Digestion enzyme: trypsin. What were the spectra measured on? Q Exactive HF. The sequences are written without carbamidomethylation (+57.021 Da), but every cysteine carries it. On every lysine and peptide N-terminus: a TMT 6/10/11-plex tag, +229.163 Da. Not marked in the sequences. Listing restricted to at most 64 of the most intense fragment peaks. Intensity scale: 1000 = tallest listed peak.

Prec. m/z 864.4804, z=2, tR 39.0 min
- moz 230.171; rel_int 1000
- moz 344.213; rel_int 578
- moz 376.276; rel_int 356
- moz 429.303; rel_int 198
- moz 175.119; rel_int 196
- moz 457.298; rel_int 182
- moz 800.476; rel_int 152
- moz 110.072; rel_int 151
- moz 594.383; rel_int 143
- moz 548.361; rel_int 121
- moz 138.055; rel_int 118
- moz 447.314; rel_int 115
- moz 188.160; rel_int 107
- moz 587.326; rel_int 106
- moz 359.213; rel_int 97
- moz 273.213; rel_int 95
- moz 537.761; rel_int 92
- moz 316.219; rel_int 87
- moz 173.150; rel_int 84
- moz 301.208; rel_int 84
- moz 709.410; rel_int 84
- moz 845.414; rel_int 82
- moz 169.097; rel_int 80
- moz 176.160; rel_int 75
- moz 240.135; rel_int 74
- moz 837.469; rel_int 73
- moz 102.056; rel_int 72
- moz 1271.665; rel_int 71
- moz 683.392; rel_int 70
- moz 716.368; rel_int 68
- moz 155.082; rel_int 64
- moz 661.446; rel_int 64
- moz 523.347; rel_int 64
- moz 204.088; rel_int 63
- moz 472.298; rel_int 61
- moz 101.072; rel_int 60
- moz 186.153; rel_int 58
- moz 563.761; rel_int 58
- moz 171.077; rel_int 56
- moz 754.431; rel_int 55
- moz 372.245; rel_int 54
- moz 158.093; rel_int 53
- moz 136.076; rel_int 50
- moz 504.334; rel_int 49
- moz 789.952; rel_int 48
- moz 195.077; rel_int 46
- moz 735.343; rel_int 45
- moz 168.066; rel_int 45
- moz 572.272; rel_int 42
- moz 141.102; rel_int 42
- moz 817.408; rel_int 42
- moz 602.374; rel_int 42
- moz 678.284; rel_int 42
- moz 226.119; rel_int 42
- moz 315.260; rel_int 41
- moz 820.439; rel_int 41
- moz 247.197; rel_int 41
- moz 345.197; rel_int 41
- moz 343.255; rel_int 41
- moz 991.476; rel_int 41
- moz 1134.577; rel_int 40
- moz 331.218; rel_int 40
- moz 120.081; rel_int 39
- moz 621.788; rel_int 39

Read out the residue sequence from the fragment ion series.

The precursor appears at m/z 864.4804 with charge 2+; its neutral mass is 1726.946 Da.

Start at 19.018 (water plus a proton) and follow the y series from the C-terminus:
y1 376.276: +357.258 = K(+229.16)
y2 523.347: +147.071 = F
y3 594.383: +71.036 = A
y4 709.410: +115.027 = D
y5 837.469: +128.059 = Q
y(n) 1271.665: +434.196 = a gap, not read here
Step from the last y ion to MH+: 456.29 = a gap that could be A + R, or L/I + N, or Q + V, after taking off the terminal +229.16

b ladder (N-terminus first), start = proton (1.007):
b1 344.213: +343.206 = N with the terminal +229.16
b2 457.298: +113.085 = L/I
b4 683.392: +226.094 = a gap that could be E + P
b5 754.431: +71.039 = A
b(n) 1134.577: +380.146 = a gap, not read here
Subtract the last b ion from the whole peptide (MH+, less water): 575.37 = a gap, not read here

Joining the ladders at b 754.431 and y 837.469: 137.06 = H

Partial sequence: NL[226.094 Da]AHQDAFK. L is written for L/I.

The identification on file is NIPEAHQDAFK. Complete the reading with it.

PE accounts for the 226.094 gap (calc. 226.095).
Whole peptide: calculated 1726.941 Da, measured 1726.946.

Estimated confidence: confident
Ion assignments:
376.276,y1
523.347,y2
594.383,y3
709.410,y4
837.469,y5
1271.665,y9
344.213,b1
457.298,b2
683.392,b4
754.431,b5
1134.577,b8
820.439,y5-17
316.219,a1
429.303,a2
678.284,int PEAHQD
101.072,Imm-Q
102.056,Imm-E
110.072,Imm-H
120.081,Imm-F
230.171,whole tag